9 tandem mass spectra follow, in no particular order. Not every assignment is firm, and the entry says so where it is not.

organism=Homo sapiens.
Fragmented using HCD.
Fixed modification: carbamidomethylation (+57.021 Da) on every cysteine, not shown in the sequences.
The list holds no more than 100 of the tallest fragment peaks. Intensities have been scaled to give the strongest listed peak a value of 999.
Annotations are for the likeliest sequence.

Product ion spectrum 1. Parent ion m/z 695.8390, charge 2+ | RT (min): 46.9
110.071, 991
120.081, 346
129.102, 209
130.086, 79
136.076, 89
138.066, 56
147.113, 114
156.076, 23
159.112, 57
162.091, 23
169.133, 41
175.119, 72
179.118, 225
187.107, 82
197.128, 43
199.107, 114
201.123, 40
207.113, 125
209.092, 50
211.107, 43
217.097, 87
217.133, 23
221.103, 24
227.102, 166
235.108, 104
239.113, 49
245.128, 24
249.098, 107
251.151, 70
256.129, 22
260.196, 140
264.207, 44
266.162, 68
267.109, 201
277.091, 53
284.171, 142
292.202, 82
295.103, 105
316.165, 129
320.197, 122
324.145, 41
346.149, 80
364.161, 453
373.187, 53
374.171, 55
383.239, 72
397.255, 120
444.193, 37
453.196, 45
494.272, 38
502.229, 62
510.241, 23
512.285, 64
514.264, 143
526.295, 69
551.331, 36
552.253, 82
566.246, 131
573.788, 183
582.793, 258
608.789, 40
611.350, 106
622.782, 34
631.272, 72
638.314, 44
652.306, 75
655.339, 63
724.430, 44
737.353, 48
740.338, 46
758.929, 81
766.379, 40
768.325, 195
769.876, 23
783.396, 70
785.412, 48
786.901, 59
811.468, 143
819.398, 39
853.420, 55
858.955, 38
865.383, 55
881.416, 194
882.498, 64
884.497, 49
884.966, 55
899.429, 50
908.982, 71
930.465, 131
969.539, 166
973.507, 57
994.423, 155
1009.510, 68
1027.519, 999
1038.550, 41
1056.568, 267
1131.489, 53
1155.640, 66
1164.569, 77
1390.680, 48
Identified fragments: 110.071 [imm. H] | 120.081 [imm. F] | 129.102 [y1-H2O] | 130.086 [y1-NH3] | 147.113 [y1] | 199.107 [a2] | 209.092 [b2-H2O] | 217.133 [int. PF-CO] | 227.102 [b2] | 239.113 [int. EH-CO] | 245.128 [int. PF] | 249.098 [int. EH-H2O] | 251.151 [int. HL] | 260.196 [y2] | 267.109 [int. EH] | 346.149 [b3-H2O] | 364.161 [b3] | 373.187 [int. PFQ] | 397.255 [y3] | 502.229 [int. PFQE] | 514.264 [y8²⁺] | 526.295 [y4] | 566.246 [b9²⁺] | 573.788 [y9-H2O²⁺] | 582.793 [y9²⁺] | 622.782 [b10²⁺] | 631.272 [int. PFQEE] | 638.314 [y5-NH3] | 655.339 [y5] | 766.379 [y6-NH3] | 768.325 [int. PFQEEH] | 783.396 [y6] | 865.383 [b7] | 930.465 [y7] | 994.423 [b8] | 1009.510 [y8-H2O] | 1027.519 [y8] | 1131.489 [b9] | 1164.569 [y9] | 1390.680 [precursor]
Potential peptides:
1. PEHPFQEEHLK, 99%
Intensity explained: 59%
Taxon: Homo sapiens

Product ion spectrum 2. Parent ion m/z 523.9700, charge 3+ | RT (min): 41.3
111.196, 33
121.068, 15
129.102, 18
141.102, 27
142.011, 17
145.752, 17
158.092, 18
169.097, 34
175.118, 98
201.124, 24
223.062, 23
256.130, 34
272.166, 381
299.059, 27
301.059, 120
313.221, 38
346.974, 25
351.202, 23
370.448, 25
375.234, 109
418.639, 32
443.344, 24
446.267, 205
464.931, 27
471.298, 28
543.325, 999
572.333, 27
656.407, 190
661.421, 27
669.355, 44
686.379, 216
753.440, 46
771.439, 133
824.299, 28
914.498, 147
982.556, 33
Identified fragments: 141.102 [int. PA-CO] | 158.092 [y1-NH3] | 169.097 [int. PA] | 175.118 [y1] | 201.124 [int. SL] | 256.130 [int. PAS] | 272.166 [y5²⁺] | 313.221 [b3] | 375.234 [y3] | 446.267 [y4] | 471.298 [b5] | 543.325 [y5] | 572.333 [b6] | 656.407 [y6] | 669.355 [b7-NH3] | 686.379 [b7] | 753.440 [y7-H2O] | 771.439 [y7] | 914.498 [b9]
Potential peptides:
1. KALGTTNIDLPASLR, 99%
Intensity explained: 84%
Taxon: Homo sapiens

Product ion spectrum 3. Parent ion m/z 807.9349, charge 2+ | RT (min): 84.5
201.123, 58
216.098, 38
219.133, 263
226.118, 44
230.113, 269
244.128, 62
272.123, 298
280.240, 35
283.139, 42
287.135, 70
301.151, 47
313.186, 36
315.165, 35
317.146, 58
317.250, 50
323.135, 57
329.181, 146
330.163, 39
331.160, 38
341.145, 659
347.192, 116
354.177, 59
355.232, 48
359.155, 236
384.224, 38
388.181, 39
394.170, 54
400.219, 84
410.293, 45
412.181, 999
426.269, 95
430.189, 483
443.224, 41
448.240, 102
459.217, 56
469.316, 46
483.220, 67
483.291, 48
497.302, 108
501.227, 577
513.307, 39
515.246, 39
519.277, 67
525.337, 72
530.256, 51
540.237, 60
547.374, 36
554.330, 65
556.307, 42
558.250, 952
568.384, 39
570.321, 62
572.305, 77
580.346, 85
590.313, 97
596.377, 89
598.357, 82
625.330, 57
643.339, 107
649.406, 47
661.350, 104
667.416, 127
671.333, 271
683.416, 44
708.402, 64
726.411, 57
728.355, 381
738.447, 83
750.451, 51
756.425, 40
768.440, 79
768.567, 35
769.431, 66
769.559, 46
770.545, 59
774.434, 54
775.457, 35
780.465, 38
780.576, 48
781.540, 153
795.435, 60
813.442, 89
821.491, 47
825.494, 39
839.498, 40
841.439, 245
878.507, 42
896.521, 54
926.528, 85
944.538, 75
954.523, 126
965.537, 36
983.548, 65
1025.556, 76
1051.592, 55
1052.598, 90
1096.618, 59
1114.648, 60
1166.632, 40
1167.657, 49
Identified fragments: 201.123 [y2-H2O] | 216.098 [int. QS] | 219.133 [y2] | 230.113 [int. TQ] | 244.128 [a2] | 272.123 [b2] | 283.139 [int. ATQ-H2O] | 287.135 [int. SAAG] | 301.151 [int. ATQ] | 313.186 [int. AAGI] | 315.165 [int. AAAT] | 317.146 [int. TQS] | 329.181 [y3-H2O] | 330.163 [y3-NH3] | 331.160 [a3] | 341.145 [b3-H2O] | 347.192 [y3] | 355.232 [int. GLLA] | 359.155 [b3] | 388.181 [int. ATQS] | 412.181 [b4-H2O] | 430.189 [b4] | 448.240 [y4] | 483.220 [b5-H2O] | 501.227 [b5] | 519.277 [y5] | 530.256 [a6] | 540.237 [b6-H2O] | 558.250 [b6] | 572.305 [y6-H2O] | 590.313 [y6] | 643.339 [y7-H2O] | 661.350 [y7] | 671.333 [b7] | 728.355 [b8] | 756.425 [y8-H2O] | 774.434 [y8] | 813.442 [a9] | 841.439 [b9] | 926.528 [y10-H2O] | 944.538 [y10] | 954.523 [b10] | 1025.556 [b11] | 1114.648 [y12]
Potential peptides:
1. (carb)-DLSAAGIGLLAAATQSL, 99%
Intensity explained: 71%
Taxon: Homo sapiens

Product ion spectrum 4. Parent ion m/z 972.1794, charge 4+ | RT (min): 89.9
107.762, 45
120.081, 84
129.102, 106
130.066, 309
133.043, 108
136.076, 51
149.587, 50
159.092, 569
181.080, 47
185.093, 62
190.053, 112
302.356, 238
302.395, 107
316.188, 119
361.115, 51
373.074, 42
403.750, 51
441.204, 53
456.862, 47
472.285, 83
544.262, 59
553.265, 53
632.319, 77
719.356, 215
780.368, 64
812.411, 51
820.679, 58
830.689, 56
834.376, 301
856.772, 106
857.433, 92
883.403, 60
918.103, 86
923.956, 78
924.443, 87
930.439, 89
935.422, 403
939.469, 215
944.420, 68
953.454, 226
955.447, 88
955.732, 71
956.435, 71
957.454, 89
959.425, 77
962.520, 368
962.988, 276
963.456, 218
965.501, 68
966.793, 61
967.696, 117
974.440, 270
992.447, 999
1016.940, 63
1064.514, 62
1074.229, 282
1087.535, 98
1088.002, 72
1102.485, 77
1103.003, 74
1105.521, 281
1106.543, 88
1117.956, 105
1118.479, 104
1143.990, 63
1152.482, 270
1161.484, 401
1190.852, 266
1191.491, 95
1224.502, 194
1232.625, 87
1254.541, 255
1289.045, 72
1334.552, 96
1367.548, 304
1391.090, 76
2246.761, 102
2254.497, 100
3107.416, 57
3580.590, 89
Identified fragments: 133.043 [imm. C(cam)] | 159.092 [imm. W] | 185.093 [int. PS] | 316.188 [y3] | 441.204 [b5-H2O] | 472.285 [y4] | 544.262 [y10-H2O²⁺] | 553.265 [y10²⁺] | 632.319 [y5] | 719.356 [y6] | 834.376 [y7] | 935.422 [y8] | 959.425 [b17²⁺] | 974.440 [b9-H2O] | 992.447 [b9] | 1016.940 [b18²⁺] | 1087.535 [y10-H2O] | 1105.521 [y10] | 1117.956 [b20²⁺] | 1152.482 [b21-H2O²⁺] | 1161.484 [b21²⁺] | 1190.852 [b31³⁺] | 1254.541 [b22²⁺] | 1334.552 [b23²⁺] | 1367.548 [b12] | 1391.090 [b24²⁺]
Potential peptides:
1. GTQTAKEEM(ox)EMDPKPDLDSDSWCLLGTDSCRPSL, 80%
2. GTQTAKEEMEM(ox)DPKPDLDSDSWCLLGTDSCRPSL, 10%
Same sequence; the site is what is uncertain.
Taxon: Homo sapiens

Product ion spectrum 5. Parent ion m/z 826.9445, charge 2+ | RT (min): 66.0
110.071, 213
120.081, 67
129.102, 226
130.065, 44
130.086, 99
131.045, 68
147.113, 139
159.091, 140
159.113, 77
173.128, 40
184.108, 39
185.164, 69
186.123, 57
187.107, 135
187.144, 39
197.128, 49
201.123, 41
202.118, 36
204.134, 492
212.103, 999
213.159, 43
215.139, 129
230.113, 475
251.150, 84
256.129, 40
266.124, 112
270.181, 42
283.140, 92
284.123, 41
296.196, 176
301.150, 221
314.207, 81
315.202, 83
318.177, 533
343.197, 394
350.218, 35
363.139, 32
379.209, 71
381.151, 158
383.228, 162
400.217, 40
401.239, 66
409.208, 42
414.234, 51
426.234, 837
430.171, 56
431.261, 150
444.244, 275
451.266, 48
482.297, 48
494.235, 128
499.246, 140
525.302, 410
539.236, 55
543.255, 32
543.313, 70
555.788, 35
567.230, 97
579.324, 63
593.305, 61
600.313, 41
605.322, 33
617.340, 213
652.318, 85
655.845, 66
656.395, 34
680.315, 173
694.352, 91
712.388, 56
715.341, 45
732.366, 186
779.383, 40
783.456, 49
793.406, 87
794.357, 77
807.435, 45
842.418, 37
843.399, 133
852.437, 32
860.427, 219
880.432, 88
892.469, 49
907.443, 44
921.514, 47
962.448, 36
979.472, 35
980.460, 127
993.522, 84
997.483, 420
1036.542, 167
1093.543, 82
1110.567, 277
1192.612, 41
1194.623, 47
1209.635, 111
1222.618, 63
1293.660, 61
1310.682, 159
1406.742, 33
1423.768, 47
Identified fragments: 110.071 [imm. H] | 129.102 [y1-H2O] | 130.086 [y1-NH3] | 131.045 [b1] | 147.113 [y1] | 159.091 [imm. W] | 173.128 [int. TV-CO] | 185.164 [int. VL-CO] | 186.123 [y2-H2O] | 187.107 [y2-NH3] | 187.144 [int. LT-CO] | 197.128 [int. LT-H2O] | 201.123 [int. TV] | 202.118 [a2] | 204.134 [y2] | 212.103 [b2-H2O] | 213.159 [int. VL] | 215.139 [int. LT] | 230.113 [b2] | 251.150 [int. LH] | 266.124 [int. HQ] | 296.196 [int. VLT-H2O] | 301.150 [y3-NH3] | 314.207 [int. VLT] | 315.202 [a3] | 318.177 [y3] | 343.197 [b3] | 350.218 [int. VLH] | 379.209 [int. LHQ] | 381.151 [int. HQD] | 414.234 [y4-NH3] | 426.234 [b4-H2O] | 430.171 [int. QDW] | 431.261 [y4] | 444.244 [b4] | 451.266 [int. TVLH] | 494.235 [int. LHQD] | 499.246 [y8²⁺] | 525.302 [b5-H2O] | 543.255 [int. QDWL] | 543.313 [b5] | 555.788 [y9²⁺] | 567.230 [int. HQDW] | 600.313 [y5-NH3] | 605.322 [y10²⁺] | 617.340 [y5] | 655.845 [y11²⁺] | 656.395 [b6] | 712.388 [y12²⁺] | 715.341 [y6-NH3] | 732.366 [y6] | 842.418 [y7-H2O] | 843.399 [y7-NH3] | 860.427 [y7] | 921.514 [b8] | 979.472 [y8-H2O] | 980.460 [y8-NH3] | 997.483 [y8] | 1036.542 [b9] | 1093.543 [y9-NH3] | 1110.567 [y9] | 1192.612 [y10-NH3] | 1194.623 [a10] | 1209.635 [y10] | 1222.618 [b10] | 1293.660 [y11-NH3] | 1310.682 [y11] | 1406.742 [y12-NH3] | 1423.768 [y12]
Potential peptides:
1. (carb)-SVLTVLHQDWLNGK, 99%
Intensity explained: 84%

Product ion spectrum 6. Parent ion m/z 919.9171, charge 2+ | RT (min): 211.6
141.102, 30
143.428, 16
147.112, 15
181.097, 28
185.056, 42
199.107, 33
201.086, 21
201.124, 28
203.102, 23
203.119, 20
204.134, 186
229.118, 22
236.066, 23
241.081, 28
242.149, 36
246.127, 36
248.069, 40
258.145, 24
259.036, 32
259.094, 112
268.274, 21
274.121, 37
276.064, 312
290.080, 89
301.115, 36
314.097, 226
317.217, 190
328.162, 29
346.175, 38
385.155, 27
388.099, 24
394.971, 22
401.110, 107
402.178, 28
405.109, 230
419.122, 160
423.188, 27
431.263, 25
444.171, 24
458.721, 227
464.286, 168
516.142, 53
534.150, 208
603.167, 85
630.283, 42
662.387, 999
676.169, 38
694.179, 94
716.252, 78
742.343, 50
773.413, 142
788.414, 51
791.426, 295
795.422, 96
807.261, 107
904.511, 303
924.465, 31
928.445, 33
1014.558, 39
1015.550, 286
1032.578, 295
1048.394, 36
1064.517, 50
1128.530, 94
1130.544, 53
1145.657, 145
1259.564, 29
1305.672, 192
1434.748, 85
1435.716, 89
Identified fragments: 181.097 [int. PT-H2O] | 199.107 [int. PT] | 204.134 [y2] | 241.081 [int. EE-H2O] | 242.149 [int. IQ] | 246.127 [int. CI-CO] | 248.069 [a2] | 259.094 [int. EE] | 274.121 [int. CI] | 276.064 [b2] | 290.080 [int. CE] | 317.217 [y3] | 346.175 [int. PTF] | 401.110 [int. CEE-H2O] | 402.178 [int. CIQ] | 405.109 [b3] | 419.122 [int. CEE] | 464.286 [y4] | 516.142 [b4-H2O] | 534.150 [b4] | 662.387 [y6] | 676.169 [b5-H2O] | 694.179 [b5] | 773.413 [y7-H2O] | 791.426 [y7] | 807.261 [b6] | 904.511 [y8] | 1014.558 [y9-H2O] | 1015.550 [y9-NH3] | 1032.578 [y9] | 1048.394 [b8] | 1145.657 [y10] | 1305.672 [y11]
Potential peptides:
1. DCEECIQLEPTFIKG, 99%
Intensity explained: 73%
Taxon: Homo sapiens

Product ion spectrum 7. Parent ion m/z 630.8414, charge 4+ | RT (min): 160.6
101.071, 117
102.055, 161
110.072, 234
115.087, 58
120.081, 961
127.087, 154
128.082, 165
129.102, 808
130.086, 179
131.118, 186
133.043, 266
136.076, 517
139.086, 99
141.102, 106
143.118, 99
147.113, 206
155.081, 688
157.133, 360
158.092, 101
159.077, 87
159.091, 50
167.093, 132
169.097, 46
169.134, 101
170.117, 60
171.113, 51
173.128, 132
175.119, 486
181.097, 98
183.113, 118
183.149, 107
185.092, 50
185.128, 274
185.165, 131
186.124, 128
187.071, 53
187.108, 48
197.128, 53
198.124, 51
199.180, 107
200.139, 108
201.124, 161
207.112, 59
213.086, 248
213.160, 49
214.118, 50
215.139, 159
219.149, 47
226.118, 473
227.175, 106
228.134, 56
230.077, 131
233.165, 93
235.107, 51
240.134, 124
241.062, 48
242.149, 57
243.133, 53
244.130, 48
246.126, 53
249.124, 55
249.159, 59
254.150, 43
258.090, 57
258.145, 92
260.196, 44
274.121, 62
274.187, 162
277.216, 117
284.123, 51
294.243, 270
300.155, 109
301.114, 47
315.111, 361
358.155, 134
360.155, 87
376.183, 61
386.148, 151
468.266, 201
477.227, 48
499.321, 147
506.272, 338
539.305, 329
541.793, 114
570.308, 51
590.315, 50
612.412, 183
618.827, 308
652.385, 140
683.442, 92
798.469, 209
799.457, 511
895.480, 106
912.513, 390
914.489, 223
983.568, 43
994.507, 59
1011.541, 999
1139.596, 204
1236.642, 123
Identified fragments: 110.072 [imm. H] | 120.081 [imm. F] | 133.043 [imm. C(cam)] | 169.097 [b2-NH3] | 186.124 [b2] | 226.118 [int. PGA] | 240.134 [int. GTV-H2O] | 258.145 [int. GTV] | 284.123 [int. APD] | 300.155 [int. LAD] | 301.114 [int. ADN] | 315.111 [int. CPG] | 360.155 [int. PDF] | 386.148 [int. CPGA] | 468.266 [y4] | 499.321 [b5] | 506.272 [y9²⁺] | 539.305 [y5] | 541.793 [y10²⁺] | 570.308 [y11²⁺] | 612.412 [b6] | 618.827 [y12²⁺] | 652.385 [y6] | 683.442 [b7] | 798.469 [b8] | 799.457 [y7] | 895.480 [b9-NH3] | 912.513 [b9] | 914.489 [y8] | 994.507 [y9-NH3] | 1011.541 [y9] | 1139.596 [y11] | 1236.642 [y12]
Potential peptides:
1. KGTVLLADNVICPGAPDFLAHVRG, 99%
Intensity explained: 47%
Taxon: Homo sapiens

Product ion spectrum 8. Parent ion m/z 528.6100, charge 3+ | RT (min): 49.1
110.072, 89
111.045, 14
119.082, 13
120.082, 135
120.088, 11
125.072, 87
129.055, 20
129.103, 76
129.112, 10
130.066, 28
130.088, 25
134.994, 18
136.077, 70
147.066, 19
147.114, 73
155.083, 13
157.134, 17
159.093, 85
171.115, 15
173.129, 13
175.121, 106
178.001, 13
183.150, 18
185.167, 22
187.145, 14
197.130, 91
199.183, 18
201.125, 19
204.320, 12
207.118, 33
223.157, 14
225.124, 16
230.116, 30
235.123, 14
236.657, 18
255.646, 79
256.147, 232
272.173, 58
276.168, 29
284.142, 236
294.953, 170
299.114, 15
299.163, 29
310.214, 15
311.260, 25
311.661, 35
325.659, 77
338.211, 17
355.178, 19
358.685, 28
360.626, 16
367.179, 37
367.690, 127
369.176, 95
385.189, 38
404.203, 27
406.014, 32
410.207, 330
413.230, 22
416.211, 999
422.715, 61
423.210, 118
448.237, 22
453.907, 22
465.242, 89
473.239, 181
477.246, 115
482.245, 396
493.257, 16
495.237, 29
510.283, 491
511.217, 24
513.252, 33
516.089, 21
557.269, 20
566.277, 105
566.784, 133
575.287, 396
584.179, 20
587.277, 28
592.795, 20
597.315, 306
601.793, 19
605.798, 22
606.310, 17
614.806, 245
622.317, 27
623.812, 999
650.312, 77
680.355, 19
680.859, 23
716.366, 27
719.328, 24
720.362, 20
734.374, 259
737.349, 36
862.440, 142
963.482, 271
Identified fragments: 110.072 [imm. H] | 159.093 [imm. W] | 175.121 [y1] | 197.130 [a2] | 207.118 [y3²⁺] | 225.124 [b2] | 230.116 [int. TQ] | 235.123 [int. PH] | 255.646 [y4²⁺] | 256.147 [int. PW-CO] | 276.168 [y2] | 284.142 [int. PW] | 299.163 [y5²⁺] | 310.214 [a3] | 338.211 [b3] | 358.685 [y6-H2O²⁺] | 367.179 [int. PWT-H2O] | 367.690 [y6²⁺] | 385.189 [int. PWT] | 413.230 [y3] | 416.211 [y10³⁺] | 422.715 [y7-H2O²⁺] | 423.210 [y7-NH3²⁺] | 453.907 [y11³⁺] | 473.239 [y8-H2O²⁺] | 482.245 [y8²⁺] | 493.257 [y4-NH3] | 510.283 [y4] | 513.252 [int. PWTQ] | 566.277 [y9-H2O²⁺] | 566.784 [y9-H2O²⁺+i] | 575.287 [y9²⁺] | 597.315 [y5] | 614.806 [y10-H2O²⁺] | 623.812 [y10²⁺] | 650.312 [int. PWTQH] | 680.355 [y11²⁺] | 680.859 [y11²⁺+i] | 716.366 [y6-H2O] | 734.374 [y6] | 862.440 [y7] | 963.482 [y8]
Potential peptides:
1. (pyro)-QLLPWTQHSPHTR, 99%
Intensity explained: 75%
Taxon: Homo sapiens

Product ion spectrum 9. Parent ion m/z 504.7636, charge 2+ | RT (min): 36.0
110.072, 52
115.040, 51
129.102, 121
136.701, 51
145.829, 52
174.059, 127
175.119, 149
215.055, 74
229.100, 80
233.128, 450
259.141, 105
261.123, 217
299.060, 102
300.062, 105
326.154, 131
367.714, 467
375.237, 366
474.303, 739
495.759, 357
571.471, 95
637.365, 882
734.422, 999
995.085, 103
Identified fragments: 174.059 [b1] | 175.119 [y1] | 233.128 [int. PY-CO] | 259.141 [y2-NH3] | 261.123 [int. PY] | 367.714 [y6²⁺] | 375.237 [y3] | 474.303 [y4] | 495.759 [precursor-H2O²⁺] | 637.365 [y5] | 734.422 [y6]
Potential peptides:
1. (ac)-MTPYVVTR, 99%
Intensity explained: 83%